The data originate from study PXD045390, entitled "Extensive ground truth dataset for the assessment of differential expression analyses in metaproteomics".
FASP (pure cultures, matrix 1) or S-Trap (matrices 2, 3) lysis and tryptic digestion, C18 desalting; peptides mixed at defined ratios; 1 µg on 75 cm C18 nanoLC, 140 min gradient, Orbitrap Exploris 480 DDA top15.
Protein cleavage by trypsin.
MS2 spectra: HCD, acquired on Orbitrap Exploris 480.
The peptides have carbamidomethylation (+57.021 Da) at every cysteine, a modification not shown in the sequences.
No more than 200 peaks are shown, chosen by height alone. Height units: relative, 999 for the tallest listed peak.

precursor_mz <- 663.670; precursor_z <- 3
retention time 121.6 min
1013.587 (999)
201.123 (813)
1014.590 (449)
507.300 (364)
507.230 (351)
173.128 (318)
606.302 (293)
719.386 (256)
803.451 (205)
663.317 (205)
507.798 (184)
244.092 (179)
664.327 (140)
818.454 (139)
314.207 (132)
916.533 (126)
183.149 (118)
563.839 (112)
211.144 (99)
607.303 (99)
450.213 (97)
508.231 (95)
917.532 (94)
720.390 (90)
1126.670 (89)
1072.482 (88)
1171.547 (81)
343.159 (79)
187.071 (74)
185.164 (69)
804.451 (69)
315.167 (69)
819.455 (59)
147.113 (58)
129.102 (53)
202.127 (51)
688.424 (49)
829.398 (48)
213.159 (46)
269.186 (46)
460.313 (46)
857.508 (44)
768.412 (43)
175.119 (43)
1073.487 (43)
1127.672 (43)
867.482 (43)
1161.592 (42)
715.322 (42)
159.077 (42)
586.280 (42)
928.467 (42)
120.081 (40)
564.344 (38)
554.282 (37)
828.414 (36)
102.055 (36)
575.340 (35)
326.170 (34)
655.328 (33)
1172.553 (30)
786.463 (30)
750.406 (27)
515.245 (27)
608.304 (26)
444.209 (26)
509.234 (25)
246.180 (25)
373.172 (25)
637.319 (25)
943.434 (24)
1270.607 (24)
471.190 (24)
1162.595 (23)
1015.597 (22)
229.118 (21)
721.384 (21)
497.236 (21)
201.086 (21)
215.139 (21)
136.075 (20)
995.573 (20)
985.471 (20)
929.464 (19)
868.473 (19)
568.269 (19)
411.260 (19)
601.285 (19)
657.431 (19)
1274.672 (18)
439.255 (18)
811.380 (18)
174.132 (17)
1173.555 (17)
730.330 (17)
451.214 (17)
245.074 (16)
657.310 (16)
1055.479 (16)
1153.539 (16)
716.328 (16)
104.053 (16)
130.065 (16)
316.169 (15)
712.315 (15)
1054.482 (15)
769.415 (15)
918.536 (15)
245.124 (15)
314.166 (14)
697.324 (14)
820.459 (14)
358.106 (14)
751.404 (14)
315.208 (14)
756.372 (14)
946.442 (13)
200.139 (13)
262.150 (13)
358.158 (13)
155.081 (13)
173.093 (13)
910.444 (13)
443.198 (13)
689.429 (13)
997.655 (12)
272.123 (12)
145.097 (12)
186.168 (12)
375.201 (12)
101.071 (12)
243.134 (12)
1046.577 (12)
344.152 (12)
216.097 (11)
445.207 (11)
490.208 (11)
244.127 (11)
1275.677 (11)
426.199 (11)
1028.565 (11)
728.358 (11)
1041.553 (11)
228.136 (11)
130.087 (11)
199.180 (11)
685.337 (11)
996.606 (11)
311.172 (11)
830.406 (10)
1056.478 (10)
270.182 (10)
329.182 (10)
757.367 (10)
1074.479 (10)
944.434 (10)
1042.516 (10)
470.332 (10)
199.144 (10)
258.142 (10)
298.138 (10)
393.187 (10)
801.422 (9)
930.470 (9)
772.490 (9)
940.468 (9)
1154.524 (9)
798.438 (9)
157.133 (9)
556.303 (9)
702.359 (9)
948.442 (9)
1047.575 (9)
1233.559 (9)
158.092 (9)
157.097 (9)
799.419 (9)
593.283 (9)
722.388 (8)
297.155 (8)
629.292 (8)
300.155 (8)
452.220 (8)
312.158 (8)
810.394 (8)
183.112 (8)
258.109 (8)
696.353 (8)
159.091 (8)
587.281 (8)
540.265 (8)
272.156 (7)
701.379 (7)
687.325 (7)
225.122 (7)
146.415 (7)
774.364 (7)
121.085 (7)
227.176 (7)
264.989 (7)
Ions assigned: imm(E) 102.055, imm(M) 104.053, y1-NH3 158.092, a2 159.077, y1 175.119, b2 187.071, a3 216.097, int. AGV 228.136, b3 244.092, int. TAA 244.127, y2-NH3 245.124, int. GVT 258.142, y2 262.150, int. LVG 270.182, int. AAE 272.123, a4 315.167, a4 13C 316.169, int. AGVT 329.182, b4 343.159, int. EID 358.158, int. TAAE 373.172, y3 393.187, b5-H2O 426.199, b5 444.209, y4 450.213, y4 13C 451.214, y4 13C2 452.220, y5-NH3 490.208, b6-H2O 497.236, y5 507.230, y5 13C 508.231, y5 13C2 509.234, b6 515.245, b7-H2O 568.269, b7 586.280, b7 13C 587.281, y6 606.302, y6 13C 607.303, y6 13C2 608.304, y7-H2O 701.379, y13++ 702.359, b8 715.322, b8 13C 716.328, y7 719.386, y7 13C 720.390, y8-NH3 801.422, b9-H2O 810.394, y8 818.454, y8 13C 819.455, y8 13C2 820.459, b9 828.414, b10 943.434, b10 13C 944.434, b11 1072.482, b11 13C 1073.487, b12-H2O 1153.539, y11 1161.592, y11 13C 1162.595, b12 1171.547, b12 13C 1172.553, b12 13C2 1173.555, b13 1270.607, y12 1274.672, y12 13C 1275.677
Putative peptide: DAGVTAAEIDEVVLVGGMSR [99%]
Modified residues: none
Formula: C83H141N23O31S
Share of listed intensity explained: 31%
Cleavages seen: 18 of 19
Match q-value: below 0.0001
Measured neutral mass: 1987.988 Da
Probable second peptide in the scan: SLLPLDLDTIVK [z=2] - y1 147.113, b2 201.123, y2 246.180, b3 314.207, b4 411.260, y4 460.313, y5 575.340, y6 688.424, y7 803.451, b8 867.482, y8 916.533, y9 1013.587, y10 1126.670